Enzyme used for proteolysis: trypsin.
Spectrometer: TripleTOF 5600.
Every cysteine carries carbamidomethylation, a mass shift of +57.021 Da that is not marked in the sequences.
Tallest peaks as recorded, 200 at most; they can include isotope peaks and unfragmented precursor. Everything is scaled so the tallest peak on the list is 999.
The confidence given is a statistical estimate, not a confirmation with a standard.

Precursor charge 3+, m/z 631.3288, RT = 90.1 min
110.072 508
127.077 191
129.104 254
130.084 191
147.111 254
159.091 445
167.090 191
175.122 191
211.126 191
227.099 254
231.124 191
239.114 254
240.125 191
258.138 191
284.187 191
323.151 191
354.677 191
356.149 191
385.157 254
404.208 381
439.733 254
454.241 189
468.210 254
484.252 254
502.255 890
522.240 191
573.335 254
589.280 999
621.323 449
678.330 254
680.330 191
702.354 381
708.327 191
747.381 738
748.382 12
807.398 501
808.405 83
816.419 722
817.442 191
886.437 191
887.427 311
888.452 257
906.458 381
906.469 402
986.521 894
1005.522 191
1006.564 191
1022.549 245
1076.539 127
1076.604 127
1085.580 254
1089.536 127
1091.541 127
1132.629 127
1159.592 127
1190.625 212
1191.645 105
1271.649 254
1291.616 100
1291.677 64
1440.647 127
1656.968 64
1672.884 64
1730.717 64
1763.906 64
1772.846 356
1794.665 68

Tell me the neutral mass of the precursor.
1890.965 Da, calculated as (m/z − 1.00728) × 3.

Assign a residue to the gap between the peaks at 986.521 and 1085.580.
The separation is 99.059, consistent with valine (V) at residue mass 99.068.

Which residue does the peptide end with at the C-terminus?
K, that is, lysine.

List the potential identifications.
#1 VPWTHWVVANISPEEK - 0.99

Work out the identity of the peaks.
589.280 y5; 986.521 y9; 502.255 y4; 816.419 y7; 110.072 imm(H); 807.398 b6; 621.323 b5; 159.091 imm(W); 404.208 b6^2; 702.354 y6; 906.458 b7; 887.427 y8; 888.452 b7-18; 147.111 y1; 239.114 int(TH); 484.252 b4; 1085.580 y10; 1271.649 y11; 1190.625 b10; 130.084 y1-17; 708.327 int(PWTHW); 1005.522 b8; 808.405 b6 isotope